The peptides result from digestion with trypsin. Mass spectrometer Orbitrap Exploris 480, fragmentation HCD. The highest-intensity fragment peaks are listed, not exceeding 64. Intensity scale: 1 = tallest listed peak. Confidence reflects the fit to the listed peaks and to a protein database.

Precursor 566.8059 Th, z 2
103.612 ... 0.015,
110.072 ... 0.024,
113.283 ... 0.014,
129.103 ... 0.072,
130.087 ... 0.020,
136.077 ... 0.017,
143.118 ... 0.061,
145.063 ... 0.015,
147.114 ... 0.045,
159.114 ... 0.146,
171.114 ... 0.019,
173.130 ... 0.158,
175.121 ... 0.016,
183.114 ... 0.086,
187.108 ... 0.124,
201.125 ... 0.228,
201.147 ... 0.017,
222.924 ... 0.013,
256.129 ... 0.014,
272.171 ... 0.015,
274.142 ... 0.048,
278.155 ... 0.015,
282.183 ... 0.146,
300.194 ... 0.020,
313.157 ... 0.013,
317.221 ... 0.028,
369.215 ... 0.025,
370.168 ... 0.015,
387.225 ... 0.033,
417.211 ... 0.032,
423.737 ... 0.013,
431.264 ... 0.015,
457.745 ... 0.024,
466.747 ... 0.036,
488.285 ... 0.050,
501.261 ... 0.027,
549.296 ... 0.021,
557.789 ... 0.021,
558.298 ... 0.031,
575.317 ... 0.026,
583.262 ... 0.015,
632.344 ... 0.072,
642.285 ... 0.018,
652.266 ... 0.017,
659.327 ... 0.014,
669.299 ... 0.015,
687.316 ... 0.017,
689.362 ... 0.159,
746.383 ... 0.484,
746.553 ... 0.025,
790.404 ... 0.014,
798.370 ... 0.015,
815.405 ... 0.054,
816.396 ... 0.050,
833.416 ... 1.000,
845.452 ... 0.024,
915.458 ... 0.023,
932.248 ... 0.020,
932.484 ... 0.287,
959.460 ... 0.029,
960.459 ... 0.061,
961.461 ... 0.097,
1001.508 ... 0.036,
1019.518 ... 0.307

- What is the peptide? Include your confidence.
  ISVSGGGSGNGIK (99%)

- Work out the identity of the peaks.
  129.103 y1-H2O, 130.087 y1-NH3, 143.118 GI-CO internal, 145.063 SG internal, 147.114 y1, 159.114 SV-CO internal, 171.114 GI internal, 173.130 a2, 183.114 b2-H2O, 187.108 SV internal, 201.125 b2, 256.129 SVS-H2O internal, 274.142 SVS internal, 282.183 b3-H2O, 300.194 b3, 317.221 y3, 369.215 b4-H2O, 387.225 b4, 417.211 y10++, 431.264 y4, 457.745 y11-H2O++, 466.747 y11++, 488.285 y5, 558.298 b7, 575.317 y6, 632.344 y7, 689.362 y8, 746.383 y9, 815.405 y10-H2O, 816.396 b10, 833.416 y10, 915.458 y11-NH3, 932.484 y11, 1001.508 y12-H2O, 1019.518 y12

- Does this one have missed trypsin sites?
  Missed cleavages: none.